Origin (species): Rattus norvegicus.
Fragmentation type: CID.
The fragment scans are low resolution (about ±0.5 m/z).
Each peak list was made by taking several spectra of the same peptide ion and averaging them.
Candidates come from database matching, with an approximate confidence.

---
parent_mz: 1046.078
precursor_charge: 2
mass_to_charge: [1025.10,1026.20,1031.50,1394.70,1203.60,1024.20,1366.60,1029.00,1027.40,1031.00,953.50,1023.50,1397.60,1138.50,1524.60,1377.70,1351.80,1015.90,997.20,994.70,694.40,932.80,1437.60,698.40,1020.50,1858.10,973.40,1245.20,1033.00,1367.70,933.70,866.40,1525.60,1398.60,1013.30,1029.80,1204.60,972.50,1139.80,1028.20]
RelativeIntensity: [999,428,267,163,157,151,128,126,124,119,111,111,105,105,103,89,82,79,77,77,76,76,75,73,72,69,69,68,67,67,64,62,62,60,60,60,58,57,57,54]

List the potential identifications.
ILGGLLSAYHLSGDSLFLSK (confidence 99%)

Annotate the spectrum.
mz,ion
694.40,y6
866.40,y8
953.50,y9
1203.60,y11
1366.60,y12
1437.60,y13
1524.60,y14
932.80,y18²⁺
1138.50,b11
1397.60,b14
1204.60,y11+i
1367.70,y12+i
1398.60,b14+i
1525.60,y14+i